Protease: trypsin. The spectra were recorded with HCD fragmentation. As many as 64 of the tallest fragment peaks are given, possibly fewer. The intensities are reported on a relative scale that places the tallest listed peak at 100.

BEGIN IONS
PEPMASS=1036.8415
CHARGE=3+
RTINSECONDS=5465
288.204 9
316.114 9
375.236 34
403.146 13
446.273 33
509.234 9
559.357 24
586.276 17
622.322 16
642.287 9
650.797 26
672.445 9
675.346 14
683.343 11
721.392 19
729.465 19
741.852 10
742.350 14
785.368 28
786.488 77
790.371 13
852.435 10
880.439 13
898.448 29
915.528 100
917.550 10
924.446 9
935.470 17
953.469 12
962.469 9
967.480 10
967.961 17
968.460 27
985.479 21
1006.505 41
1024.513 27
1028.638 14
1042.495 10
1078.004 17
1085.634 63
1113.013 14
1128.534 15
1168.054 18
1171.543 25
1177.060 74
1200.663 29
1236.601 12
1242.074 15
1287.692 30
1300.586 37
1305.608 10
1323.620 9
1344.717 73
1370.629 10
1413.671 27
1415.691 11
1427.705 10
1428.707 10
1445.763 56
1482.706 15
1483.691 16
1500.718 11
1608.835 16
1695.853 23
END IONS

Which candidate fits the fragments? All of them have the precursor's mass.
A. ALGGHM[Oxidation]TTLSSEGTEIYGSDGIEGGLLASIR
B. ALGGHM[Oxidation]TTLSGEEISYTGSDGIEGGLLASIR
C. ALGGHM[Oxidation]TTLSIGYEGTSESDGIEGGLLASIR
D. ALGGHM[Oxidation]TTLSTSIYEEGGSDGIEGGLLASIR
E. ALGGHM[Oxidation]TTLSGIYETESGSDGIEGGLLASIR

B, sequence ALGGHM[Oxidation]TTLSGEEISYTGSDGIEGGLLASIR. Match counts for b and y ions: 15 for A, 24 for B, 14 for C, 15 for D and 16 for E.

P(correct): 99%
Identified fragments:
288.204  y(2)+
316.114  int GEE
375.236  y(3)+
403.146  int SGEE
446.273  y(4)+
559.357  y(5)+
586.276  b(12)++
650.797  b(13)++
672.445  y(6)+
729.465  y(7)+
741.852  b(15)-H2O++
742.350  b(15)-H2O++ isotope
785.368  b(8)+
786.488  y(8)+
880.439  b(9)-H2O+
898.448  b(9)+
915.528  y(9)+
985.479  b(10)+
1042.495  b(11)+
1085.634  y(11)+
1171.543  b(12)+
1200.663  y(12)+
1287.692  y(13)+
1300.586  b(13)+
1344.717  y(14)+
1413.671  b(14)+
1445.763  y(15)+
1482.706  b(15)-H2O+
1608.835  y(16)+
1695.853  y(17)+